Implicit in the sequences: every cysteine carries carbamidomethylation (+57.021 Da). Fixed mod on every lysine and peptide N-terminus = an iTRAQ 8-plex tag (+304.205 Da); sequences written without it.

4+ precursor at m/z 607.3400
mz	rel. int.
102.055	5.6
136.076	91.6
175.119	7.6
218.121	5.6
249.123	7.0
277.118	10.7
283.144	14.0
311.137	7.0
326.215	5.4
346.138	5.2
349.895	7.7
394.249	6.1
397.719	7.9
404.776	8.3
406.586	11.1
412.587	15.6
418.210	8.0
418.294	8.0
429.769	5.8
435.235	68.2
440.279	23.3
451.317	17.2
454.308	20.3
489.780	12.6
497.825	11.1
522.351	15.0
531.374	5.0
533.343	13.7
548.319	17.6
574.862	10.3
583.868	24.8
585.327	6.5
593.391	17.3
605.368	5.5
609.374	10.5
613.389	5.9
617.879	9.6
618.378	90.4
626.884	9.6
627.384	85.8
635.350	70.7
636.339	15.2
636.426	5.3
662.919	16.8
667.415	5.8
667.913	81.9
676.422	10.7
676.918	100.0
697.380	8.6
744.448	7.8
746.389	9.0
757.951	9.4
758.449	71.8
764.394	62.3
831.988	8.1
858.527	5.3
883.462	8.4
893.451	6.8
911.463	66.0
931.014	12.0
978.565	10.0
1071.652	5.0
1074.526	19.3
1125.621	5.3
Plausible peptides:
* KAVSATSVYFESLPYR | 0.99
Monoisotopic mass: 2425.3467 Da | Share of listed intensity explained: 76% | Cleavages seen: 13 of 15 | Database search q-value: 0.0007 | Taxon: Phaeodactylum tricornutum | Precursor neutral mass: 2425.331 Da | Order taken from the database: K1-A2, P14-Y15
Interpreted peaks: [(102.055, "imm(E)"), (136.076, "imm(Y)"), (175.119, "y1+"), (218.121, "y3++"), (249.123, "FE-CO internal"), (277.118, "FE internal"), (283.144, "YF-CO internal"), (311.137, "YF internal"), (404.776, "b2++"), (418.210, "y3-NH3+"), (435.235, "y3+"), (454.308, "b3++"), (497.825, "b4++"), (533.343, "b5++"), (548.319, "y4+"), (574.862, "b6-H2O++"), (583.868, "b6++"), (618.378, "b7-H2O++"), (627.384, "b7++"), (635.350, "y5+"), (667.913, "b8-H2O++"), (676.918, "b8++"), (746.389, "y6-H2O+"), (758.449, "b9++"), (764.394, "y6+"), (831.988, "b10++"), (893.451, "y7-H2O+"), (911.463, "y7+"), (931.014, "b12-H2O++"), (1074.526, "y8+")]

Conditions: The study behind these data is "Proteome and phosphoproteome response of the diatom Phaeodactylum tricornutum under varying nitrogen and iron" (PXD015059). The sample was taken from Phaeodactylum tricornutum. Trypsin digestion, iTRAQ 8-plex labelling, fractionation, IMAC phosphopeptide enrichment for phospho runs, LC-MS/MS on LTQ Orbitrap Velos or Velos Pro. Digested with trypsin. Measured on LTQ Orbitrap Velos.